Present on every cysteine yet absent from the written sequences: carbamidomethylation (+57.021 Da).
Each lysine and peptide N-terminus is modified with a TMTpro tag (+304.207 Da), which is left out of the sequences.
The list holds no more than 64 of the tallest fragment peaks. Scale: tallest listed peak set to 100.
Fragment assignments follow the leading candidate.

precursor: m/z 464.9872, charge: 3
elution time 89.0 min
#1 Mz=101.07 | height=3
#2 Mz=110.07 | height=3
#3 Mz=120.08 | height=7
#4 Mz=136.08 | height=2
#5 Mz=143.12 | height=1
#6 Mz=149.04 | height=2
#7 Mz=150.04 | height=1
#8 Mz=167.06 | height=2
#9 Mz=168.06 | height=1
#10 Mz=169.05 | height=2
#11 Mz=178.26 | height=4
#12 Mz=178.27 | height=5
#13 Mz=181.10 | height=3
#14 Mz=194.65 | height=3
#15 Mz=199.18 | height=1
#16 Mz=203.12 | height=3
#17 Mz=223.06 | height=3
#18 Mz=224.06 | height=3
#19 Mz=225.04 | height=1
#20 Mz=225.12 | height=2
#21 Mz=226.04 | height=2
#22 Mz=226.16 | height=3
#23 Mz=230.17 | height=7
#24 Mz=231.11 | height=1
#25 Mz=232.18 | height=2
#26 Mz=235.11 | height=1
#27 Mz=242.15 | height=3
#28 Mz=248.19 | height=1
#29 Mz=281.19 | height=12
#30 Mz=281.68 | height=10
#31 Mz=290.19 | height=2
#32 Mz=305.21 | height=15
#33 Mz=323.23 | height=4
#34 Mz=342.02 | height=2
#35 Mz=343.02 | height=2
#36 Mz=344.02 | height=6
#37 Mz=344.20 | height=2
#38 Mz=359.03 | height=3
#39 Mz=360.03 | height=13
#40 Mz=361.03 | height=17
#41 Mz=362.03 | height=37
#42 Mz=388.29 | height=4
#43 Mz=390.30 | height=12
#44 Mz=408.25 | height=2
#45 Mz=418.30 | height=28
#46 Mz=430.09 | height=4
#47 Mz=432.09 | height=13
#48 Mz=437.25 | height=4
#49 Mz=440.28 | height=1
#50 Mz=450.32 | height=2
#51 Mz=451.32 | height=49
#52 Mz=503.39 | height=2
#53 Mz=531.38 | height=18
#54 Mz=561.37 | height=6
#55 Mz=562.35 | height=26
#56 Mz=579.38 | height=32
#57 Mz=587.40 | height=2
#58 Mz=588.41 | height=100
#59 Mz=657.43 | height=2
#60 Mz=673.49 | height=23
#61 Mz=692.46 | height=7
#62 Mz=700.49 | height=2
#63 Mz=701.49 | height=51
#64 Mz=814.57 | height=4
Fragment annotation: [(451.32, "y(1) +K"), (226.16, "y(1)²⁺"), (579.38, "y(2) +Q"), (290.19, "y(2)²⁺"), (692.46, "y(3) +L"), (418.30, "b(1) +L"), (531.38, "b(2) +L"), (588.41, "b(3) +G"), (701.49, "b(4) +L"), (814.57, "b(5) +L"), (561.37, "y(2)-H2O"), (562.35, "y(2)-NH3"), (281.68, "y(2)-NH3²⁺"), (390.30, "a(1)"), (503.39, "a(2)"), (673.49, "a(4)"), (242.15, "int. LQ"), (101.07, "Imm-Q"), (305.21, "whole tag")]
Interpretation: LLGLLQK
Chance of being right: 95%
Calculated monoisotopic mass: 1391.9361 Da | Share of listed intensity explained: 67% | Cleavages seen: 6 of 6 | Measured neutral mass: 1391.940 Da

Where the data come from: The sample was sourced from Mus musculus. Recorded for this sample: material: heart. Proteolysis was carried out with trypsin. MS2 spectra: HCD, acquired on Orbitrap Fusion Lumos.